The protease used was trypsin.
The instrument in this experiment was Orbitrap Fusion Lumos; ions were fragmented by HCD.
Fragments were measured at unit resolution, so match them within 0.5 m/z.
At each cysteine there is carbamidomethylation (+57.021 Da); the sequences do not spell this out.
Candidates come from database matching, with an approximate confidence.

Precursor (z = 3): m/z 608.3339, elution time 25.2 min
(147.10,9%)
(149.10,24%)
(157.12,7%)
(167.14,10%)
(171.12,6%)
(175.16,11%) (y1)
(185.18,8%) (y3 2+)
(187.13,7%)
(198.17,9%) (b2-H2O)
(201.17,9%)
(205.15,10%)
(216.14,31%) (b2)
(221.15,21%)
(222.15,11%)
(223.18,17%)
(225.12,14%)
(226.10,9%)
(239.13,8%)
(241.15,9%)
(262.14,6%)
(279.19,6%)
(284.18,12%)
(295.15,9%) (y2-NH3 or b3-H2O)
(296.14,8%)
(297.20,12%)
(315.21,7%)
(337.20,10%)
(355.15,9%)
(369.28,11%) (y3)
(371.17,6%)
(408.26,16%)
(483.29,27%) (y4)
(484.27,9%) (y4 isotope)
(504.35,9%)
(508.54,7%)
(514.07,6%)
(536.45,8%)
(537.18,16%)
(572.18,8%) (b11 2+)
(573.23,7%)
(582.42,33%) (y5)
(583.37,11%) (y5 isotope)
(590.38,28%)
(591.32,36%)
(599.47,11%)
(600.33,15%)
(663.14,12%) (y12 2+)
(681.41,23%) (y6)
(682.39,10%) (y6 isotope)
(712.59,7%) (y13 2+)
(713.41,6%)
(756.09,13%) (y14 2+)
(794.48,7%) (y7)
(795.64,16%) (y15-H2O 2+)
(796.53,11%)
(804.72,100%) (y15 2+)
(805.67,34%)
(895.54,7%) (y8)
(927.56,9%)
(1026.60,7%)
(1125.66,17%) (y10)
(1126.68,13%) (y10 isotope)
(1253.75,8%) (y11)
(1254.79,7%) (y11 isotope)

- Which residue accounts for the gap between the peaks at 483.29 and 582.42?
  Gap 99.13: valine (V), residue mass 99.07.

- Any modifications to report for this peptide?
  No reportable modification.

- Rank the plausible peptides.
  1. SKPSVAKDDTLVVNGHR | 99%

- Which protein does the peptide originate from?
  Glyceraldehyde-3-phosphate dehydrogenase, glycosomal (P22512), residues 68 to 84.